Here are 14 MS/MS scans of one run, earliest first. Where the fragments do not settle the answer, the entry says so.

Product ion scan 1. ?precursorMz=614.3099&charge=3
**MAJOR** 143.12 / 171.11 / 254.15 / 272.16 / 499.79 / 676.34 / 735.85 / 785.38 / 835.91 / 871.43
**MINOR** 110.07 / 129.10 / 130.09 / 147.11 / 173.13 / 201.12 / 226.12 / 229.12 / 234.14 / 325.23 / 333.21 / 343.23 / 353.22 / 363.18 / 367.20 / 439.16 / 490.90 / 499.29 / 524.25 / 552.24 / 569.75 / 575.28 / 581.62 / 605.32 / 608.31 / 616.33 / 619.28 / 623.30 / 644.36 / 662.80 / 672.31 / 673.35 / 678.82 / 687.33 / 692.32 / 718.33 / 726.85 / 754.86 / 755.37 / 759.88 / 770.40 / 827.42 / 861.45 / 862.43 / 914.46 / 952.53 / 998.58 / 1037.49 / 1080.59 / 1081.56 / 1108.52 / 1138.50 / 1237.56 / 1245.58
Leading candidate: no confident match

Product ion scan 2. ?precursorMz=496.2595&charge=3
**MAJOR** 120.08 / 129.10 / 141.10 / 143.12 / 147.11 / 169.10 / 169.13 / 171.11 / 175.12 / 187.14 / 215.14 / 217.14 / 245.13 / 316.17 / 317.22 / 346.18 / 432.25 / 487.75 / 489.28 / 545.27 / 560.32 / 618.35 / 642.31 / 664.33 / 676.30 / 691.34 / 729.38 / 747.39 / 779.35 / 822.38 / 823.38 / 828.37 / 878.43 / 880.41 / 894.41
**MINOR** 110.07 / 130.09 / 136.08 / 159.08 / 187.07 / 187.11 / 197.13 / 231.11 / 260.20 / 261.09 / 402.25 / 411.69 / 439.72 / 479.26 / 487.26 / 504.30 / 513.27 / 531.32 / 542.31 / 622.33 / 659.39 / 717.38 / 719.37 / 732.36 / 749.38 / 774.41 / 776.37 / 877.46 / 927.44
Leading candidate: no peptide assigned

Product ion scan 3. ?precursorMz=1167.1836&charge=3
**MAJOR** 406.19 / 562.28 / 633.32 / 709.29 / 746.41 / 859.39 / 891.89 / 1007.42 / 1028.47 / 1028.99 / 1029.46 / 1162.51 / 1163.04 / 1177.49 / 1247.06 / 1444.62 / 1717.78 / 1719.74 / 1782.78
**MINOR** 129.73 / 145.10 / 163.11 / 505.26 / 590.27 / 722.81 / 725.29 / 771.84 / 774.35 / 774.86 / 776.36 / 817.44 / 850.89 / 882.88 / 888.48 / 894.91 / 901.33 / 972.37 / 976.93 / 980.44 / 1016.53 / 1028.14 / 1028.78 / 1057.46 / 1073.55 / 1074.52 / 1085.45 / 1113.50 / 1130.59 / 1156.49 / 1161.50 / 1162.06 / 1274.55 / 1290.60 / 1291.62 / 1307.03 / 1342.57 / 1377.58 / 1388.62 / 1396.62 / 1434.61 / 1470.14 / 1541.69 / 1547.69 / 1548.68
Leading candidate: unassigned

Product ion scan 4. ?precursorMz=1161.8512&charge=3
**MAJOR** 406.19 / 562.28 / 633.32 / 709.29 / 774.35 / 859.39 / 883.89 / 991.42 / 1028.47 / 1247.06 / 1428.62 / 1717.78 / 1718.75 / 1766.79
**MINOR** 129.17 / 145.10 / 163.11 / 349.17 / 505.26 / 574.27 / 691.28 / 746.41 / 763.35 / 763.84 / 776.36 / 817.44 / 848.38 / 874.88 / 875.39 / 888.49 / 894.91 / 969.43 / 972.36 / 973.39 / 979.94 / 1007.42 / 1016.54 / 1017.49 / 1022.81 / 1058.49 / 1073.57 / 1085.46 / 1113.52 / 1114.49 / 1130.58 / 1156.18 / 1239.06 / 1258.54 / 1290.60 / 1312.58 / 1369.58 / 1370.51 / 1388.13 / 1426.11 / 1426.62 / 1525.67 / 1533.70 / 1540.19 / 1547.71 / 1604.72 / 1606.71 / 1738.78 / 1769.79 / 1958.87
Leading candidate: unassigned

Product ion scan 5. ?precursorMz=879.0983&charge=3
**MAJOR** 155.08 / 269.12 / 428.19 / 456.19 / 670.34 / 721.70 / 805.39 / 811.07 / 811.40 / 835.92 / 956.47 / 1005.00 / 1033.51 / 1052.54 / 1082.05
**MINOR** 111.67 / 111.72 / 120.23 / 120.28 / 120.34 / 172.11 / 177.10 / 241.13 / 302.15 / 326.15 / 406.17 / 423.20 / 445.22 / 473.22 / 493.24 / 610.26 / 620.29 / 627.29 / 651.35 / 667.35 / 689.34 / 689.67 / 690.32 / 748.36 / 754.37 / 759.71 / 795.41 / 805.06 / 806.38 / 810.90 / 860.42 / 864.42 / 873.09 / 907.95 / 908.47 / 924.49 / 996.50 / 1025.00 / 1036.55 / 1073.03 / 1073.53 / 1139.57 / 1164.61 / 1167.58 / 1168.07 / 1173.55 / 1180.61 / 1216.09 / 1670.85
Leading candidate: GFPGNPGPPGSPGAAGHQGAIGSP[+15.9949]GPAGPR 0.35
Fragment assignments:
155.08: internal PG
177.10: a2
269.12: internal PGN
302.15: b3
326.15: internal GNPG
423.20: internal PGNPG
445.22: a5
456.19: b5-NH3
473.22: b5
493.24: internal PGPPGS
610.26: b7-NH3
627.29: b7
667.35: y7
811.40: y9
835.92: y19^2
873.09: p-H2O^3
907.95: y21^2
924.49: y10
956.47: y22^2
996.50: y23-NH3^2
1005.00: y23^2
1025.00: y24-NH3^2
1033.51: y24^2
1052.54: y12
1073.03: y25-H2O^2
1073.53: y25-NH3^2
1082.05: y25^2
1167.58: y27^2
1173.55: b14-NH3
1180.61: y13
1216.09: y28^2
1670.85: y19

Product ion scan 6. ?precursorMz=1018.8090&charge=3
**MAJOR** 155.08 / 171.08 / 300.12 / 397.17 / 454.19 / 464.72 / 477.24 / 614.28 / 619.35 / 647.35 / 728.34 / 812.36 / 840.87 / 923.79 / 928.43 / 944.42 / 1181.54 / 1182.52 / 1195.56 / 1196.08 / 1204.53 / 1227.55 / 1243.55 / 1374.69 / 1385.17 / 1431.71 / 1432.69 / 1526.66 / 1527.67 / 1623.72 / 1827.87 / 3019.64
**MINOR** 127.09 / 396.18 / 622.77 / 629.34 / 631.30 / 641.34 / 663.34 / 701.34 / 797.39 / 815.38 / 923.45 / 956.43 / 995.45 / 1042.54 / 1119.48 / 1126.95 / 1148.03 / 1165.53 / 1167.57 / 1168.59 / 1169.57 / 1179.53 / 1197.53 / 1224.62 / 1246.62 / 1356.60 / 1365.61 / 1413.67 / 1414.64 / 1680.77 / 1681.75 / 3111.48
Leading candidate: GLPGPPGAP[+15.9949]GPQGFQGPP[+15.9949]GEP[+15.9949]GEP[+15.9949]GGSGPMGPR 0.35
Fragment assignments:
127.09: internal PG-CO
155.08: internal PG
171.08: internal P[+15.9949]G
300.12: internal P[+15.9949]GE
397.17: internal PP[+15.9949]GE
464.72: y10^2
477.24: internal PGPPGA
614.28: y13^2
619.35: a8
629.34: b8-H2O
647.35: b8
701.34: y7
812.36: y17^2
815.38: y9
840.87: y18^2
928.43: y10
1042.54: b12
1148.03: y24^2
1204.53: y25^2
1227.55: y13
1246.62: b14
1356.60: y14
1365.61: y29^2
1374.69: b15
1431.71: b16
1526.66: y16
1527.67: y16 iso1
1623.72: y17
1827.87: b20

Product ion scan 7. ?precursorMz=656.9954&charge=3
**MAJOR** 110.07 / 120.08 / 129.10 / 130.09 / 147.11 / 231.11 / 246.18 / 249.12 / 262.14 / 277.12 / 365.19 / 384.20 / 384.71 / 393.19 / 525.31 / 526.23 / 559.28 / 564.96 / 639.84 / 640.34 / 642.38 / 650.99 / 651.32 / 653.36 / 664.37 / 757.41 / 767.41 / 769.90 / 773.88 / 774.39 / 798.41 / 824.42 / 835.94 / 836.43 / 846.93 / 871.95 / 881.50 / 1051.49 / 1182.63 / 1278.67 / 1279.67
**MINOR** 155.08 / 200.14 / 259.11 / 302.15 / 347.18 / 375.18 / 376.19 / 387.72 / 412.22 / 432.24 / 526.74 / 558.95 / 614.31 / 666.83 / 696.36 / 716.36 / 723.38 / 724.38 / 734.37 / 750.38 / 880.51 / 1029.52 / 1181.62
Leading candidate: EFPGFLENQKDPLAVDK + a sodium ion in place of a proton (+21.982 Da) (site open) 0.90
Source protein: Protein S100-A10 (S100a10, P08207)
Location: 38-54
Fragment assignments:
120.08: immonium F
129.10: y1-H2O
130.09: y1-NH3
147.11: y1
249.12: a2
259.11: b2-H2O
262.14: y2
277.12: b2
302.15: internal FPG
432.24: y4
526.23: internal FLE[+21.9819]N
564.96: y15^3
642.38: y6
650.99: p-H2O^3
651.32: p-NH3^3
696.36: y12^2
757.41: y7
769.90: y13^2
798.41: y14^2
846.93: y15^2

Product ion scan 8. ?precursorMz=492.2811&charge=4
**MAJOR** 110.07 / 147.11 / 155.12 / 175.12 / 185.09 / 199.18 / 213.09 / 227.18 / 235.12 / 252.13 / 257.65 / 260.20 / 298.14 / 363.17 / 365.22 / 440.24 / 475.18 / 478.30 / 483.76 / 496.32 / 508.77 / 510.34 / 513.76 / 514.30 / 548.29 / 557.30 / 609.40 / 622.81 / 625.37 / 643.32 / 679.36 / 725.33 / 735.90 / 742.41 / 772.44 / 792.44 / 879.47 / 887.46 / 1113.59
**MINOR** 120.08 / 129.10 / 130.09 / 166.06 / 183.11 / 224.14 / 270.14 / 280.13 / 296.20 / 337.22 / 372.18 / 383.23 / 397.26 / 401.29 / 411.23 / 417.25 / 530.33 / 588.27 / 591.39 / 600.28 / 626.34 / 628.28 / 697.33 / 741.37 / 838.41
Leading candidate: LS[-18.0106]SLIILMPHHVEPLER 0.60; alternatively LSS[-18.0106]LIILMPHHVEPLER 0.25
The site of the modification is ambiguous.
Source protein: Serpin H1 (Serpinh1, P19324)
Location: 263-279
Fragment assignments for the leading candidate:
110.07: immonium H
155.12: a2
175.12: y1
183.11: b2
199.18: internal LI-CO
227.18: internal LI
235.12: internal PH
252.13: b3-H2O
257.65: y4^2
270.14: b3
365.22: b4-H2O
383.23: b4
417.25: y3
440.24: y7^2
478.30: b5-H2O
496.32: b5
508.77: y8^2
514.30: y4
548.29: y9-H2O^2
557.30: y9^2
591.39: b6-H2O
609.40: b6
622.81: y10^2
679.36: y11^2
735.90: y12^2
742.41: y6
792.44: y13^2
879.47: y7
1113.59: y9

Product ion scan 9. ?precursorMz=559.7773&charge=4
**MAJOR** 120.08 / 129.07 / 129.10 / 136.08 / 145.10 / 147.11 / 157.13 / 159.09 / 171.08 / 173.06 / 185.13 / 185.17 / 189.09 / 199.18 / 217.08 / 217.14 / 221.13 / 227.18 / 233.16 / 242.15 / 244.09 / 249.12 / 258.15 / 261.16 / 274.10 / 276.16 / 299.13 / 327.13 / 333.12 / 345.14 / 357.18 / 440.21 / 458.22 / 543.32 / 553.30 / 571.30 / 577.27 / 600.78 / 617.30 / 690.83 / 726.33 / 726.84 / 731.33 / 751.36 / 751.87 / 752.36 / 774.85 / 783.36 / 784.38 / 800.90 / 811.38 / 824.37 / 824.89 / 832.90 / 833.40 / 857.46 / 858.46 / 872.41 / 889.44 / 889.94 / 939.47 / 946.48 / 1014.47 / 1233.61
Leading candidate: TDGALLVNAM[+15.9949]FFKPHWDEK with an M+1 precursor 0.85
Formula: C103H151N25O29S
Source protein: Serpin H1 (Serpinh1, P19324)
Location: 194-212
Residues the ladder does not order: T1-D2, P14-H15, W16-D17
Fragment assignments:
120.08: immonium F
129.07: internal GA
129.10: y1-H2O
147.11: y1
157.13: internal AL-CO
159.09: immonium W
173.06: internal DG
185.13: internal AL
189.09: a2
199.18: internal LL-CO
217.08: b2
227.18: internal LL
242.15: internal GAL
244.09: internal DGA
258.15: y2-H2O
274.10: b3
276.16: y2
327.13: b4-H2O
333.12: internal NAM[+15.9949]
345.14: b4
357.18: internal DGAL
440.21: b5-H2O
458.22: b5
543.32: a6
553.30: b6-H2O
571.30: b6
577.27: y4
617.30: y9^2
690.83: y10^2
726.33: y11^2
774.85: y12-NH3^2
783.36: y12^2
800.90: y13-CH4SO^2
811.38: y6
824.37: y13-NH3^2
832.90: y13^2
833.40: y13^2 iso1
889.44: y14^2
889.94: y14^2 iso1
939.47: y7
1233.61: y9

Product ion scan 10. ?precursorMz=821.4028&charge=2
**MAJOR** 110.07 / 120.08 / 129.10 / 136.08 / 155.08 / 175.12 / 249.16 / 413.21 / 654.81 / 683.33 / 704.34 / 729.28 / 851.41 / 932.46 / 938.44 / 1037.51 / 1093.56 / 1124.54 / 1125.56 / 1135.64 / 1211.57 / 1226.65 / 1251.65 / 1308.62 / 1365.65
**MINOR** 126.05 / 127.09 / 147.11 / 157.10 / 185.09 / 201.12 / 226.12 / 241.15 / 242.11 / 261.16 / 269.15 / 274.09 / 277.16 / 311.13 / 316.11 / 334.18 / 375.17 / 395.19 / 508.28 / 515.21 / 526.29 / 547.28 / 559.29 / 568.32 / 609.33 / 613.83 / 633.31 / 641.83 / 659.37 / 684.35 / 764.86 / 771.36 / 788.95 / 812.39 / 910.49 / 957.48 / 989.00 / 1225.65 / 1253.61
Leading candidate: LYGPSSVSFADD[-18.0106]FVR 0.45; alternatively LYGPSSVSFAD[-18.0106]DFVR 0.45
The site of the modification is ambiguous.
Source protein: Serpin H1 (Serpinh1, P19324)
Location: 133-147
Fragment assignments for the leading candidate:
120.08: immonium F
127.09: internal GP-CO
136.08: immonium Y
155.08: internal GP
157.10: internal PS-CO
175.12: y1
185.09: internal PS
242.11: internal GPS
249.16: a2
277.16: b2
334.18: b3
633.31: y5
654.81: y12^2
683.33: y13^2
704.34: y6
764.86: y14^2
812.39: p-H2O^2
851.41: y7
938.44: y8
1037.51: y9
1124.54: b11
1211.57: y11
1308.62: y12
1365.65: y13

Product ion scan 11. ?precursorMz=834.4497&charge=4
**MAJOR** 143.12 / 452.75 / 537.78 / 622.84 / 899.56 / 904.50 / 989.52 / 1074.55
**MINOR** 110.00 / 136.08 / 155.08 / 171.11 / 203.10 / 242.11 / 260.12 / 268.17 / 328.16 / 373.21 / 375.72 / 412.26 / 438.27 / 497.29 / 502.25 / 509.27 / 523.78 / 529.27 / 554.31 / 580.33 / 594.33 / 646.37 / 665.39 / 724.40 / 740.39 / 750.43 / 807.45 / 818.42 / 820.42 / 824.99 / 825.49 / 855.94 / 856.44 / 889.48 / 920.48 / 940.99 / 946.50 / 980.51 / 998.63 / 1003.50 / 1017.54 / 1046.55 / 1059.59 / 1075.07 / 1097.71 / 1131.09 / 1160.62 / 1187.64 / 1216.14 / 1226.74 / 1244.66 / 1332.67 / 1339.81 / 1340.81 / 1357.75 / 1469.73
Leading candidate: unknown

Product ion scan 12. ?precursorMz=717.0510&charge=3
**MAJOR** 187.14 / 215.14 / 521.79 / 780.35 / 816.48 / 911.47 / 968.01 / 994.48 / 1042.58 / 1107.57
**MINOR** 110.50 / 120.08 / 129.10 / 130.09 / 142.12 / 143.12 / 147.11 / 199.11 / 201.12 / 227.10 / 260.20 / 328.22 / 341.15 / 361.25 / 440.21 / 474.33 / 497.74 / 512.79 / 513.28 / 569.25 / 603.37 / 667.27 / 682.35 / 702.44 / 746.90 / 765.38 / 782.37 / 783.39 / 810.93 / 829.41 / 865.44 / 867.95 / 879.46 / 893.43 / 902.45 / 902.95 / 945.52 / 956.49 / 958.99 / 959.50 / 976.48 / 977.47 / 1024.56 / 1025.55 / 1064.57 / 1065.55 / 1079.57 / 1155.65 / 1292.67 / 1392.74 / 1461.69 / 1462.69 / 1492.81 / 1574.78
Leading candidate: TILSNQTVDIPENVEITLK with a sodium ion in place of a proton (+21.982 Da); the site is not settled 0.90
Fragment assignments:
129.10: y1-H2O
130.09: y1-NH3
147.11: y1
187.14: a2
199.11: internal PE-CO
201.12: internal LS
215.14: b2
227.10: internal PE
260.20: y2
328.22: b3
341.15: internal PEN
361.25: y3
440.21: internal PENV
474.33: y4
512.79: y9-H2O^2
513.28: y9-NH3^2
521.79: y9^2
569.25: internal PENVE
603.37: y5
702.44: y6
746.90: y13^2
810.93: y14^2
816.48: y7
867.95: y15^2
902.95: y16-NH3^2
911.47: y16^2
945.52: y8
959.50: y17-NH3^2
968.01: y17^2
976.48: b9-H2O
994.48: b9
1025.55: y9-NH3
1042.58: y9
1079.57: a10
1107.57: b10
1155.65: y10
1292.67: y11

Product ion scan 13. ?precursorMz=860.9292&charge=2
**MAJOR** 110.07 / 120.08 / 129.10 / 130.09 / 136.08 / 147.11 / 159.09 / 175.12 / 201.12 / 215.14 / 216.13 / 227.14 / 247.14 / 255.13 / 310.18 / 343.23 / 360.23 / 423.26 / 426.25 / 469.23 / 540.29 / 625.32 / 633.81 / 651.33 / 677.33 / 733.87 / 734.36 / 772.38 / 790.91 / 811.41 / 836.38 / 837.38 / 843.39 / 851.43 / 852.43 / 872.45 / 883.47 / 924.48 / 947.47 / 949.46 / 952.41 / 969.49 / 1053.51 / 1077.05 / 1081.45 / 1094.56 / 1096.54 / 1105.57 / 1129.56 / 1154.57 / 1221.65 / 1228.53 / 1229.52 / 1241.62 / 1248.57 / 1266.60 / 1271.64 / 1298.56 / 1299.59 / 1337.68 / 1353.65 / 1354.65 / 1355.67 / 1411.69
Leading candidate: [+26.0157]-DLISHDELFSDIYK 0.55
Fragment assignments:
110.07: immonium H
120.08: immonium F
129.10: y1-H2O
130.09: y1-NH3
136.08: immonium Y
147.11: y1
201.12: internal IS
227.14: a2
255.13: b2
310.18: y2
423.26: y3
625.32: y5
633.81: y10^2
677.33: y11^2
733.87: y12^2
772.38: y6
836.38: b7
949.46: b8
1096.54: b9
1129.56: y9
1248.57: y10-H2O
1266.60: y10
1353.65: y11
1354.65: y11 iso1
1411.69: b12

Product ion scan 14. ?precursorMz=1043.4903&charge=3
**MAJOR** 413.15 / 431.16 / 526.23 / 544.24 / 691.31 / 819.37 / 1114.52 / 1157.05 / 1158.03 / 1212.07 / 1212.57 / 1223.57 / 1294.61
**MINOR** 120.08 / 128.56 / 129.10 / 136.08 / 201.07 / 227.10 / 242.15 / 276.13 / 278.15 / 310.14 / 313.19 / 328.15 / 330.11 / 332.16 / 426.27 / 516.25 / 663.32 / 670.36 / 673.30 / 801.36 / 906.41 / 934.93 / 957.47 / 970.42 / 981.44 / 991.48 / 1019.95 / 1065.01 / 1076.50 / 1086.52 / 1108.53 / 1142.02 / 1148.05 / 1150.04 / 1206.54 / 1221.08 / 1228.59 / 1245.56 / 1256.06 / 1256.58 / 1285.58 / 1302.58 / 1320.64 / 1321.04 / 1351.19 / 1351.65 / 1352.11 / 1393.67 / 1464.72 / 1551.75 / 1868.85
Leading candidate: ALGALVDSCAPGLCPDWDSWDASKPVNNAR 0.60
Fragment assignments:
242.15: b3
313.19: b4
426.27: b5
670.36: y6
1114.52: y20^2
1150.04: y21^2
1302.58: y24^2
1352.11: y25^2

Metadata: Sample from Mus musculus. The study asks how loss of TNFα in muscle affects myoblast differentiation and which proteins in the TNFα pathway change. Primary myoblasts from floxed control and TNFα conditional knockout mice were differentiated for 2 days, and their nuclear and cytoplasmic proteins were profiled separately. The sample: material: primary myoblasts; genotype: floxed control (Tnf flox); time: 2 days differentiation; extract: nuclear protein fraction. Protein cleavage by trypsin. Instrument: Orbitrap Exploris 480, HCD.